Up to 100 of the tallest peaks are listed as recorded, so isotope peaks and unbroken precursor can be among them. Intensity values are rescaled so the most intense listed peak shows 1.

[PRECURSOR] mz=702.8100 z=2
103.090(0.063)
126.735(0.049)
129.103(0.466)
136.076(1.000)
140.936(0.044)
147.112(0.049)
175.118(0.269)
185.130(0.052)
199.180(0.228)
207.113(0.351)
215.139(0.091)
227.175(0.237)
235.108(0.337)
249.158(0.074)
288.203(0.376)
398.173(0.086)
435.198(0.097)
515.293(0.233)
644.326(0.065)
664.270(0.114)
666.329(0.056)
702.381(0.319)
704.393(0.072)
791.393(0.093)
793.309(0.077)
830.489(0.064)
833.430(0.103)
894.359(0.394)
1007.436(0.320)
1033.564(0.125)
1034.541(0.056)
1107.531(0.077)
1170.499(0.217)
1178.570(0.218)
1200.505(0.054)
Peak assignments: 136.076 Imm-Y, 175.118 y1, 207.113 a2, 215.139 LT internal, 235.108 b2, 398.173 b3, 435.198 y3, 664.270 y5, 793.309 y6, 894.359 y7, 1007.436 y8, 1170.499 y9
Ranking:
1) AYYLTENDMER - 0.99
Elemental formula: C60H89N15O22S; Monoisotopic mass: 1403.6027 Da; Matched intensity: 51%; Bonds covered: 7 of 10; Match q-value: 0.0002; Neutral mass: 1403.605 Da; Stretches of unproven order: A1-Y2, N7-D8, M9-E10

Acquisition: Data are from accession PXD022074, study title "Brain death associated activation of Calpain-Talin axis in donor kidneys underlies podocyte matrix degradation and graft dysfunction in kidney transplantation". The sample under study is from Homo sapiens. Conditions of this sample: run type: fraction series; material: kidney cortex biopsy, pooled; fraction: gel slice 07. Protein digestion was performed with trypsin. Note that the instrument was Q Exactive HF.